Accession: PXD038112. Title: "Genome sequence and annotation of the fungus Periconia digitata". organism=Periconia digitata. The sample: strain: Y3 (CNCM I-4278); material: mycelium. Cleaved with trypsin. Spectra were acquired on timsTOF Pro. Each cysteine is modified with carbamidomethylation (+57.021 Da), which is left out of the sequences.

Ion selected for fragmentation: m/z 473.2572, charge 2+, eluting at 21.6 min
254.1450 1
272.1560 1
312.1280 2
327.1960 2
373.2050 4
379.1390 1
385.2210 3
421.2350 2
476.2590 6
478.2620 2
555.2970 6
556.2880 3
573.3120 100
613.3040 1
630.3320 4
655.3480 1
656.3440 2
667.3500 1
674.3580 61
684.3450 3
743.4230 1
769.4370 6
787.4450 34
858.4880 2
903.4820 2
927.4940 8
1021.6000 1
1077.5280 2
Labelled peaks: 573.31 -> y5; 674.36 -> y6; 787.45 -> y7; 769.44 -> y7-H2O; 476.26 -> y4; 373.21 -> b4; 385.22 -> y7-H2O 2+; 556.29 -> y5-NH3; 421.24 -> y8-NH3 2+; 858.49 -> y8; 656.34 -> y6-H2O; 272.16 -> b3; 254.15 -> b3-H2O
Likeliest peptide: SALTPMGIR (prob. 0.99)
Modifications: none | Chemical formula: C40H72N12O12S | Calculated monoisotopic mass: 944.5113 Da | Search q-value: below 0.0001 | From protein: Serine hydroxymethyltransferase (PDIGIT_LOCUS11891, A0A9W4UPI5) | Taxon: Periconia digitata | Order not shown by the fragments: M6-R9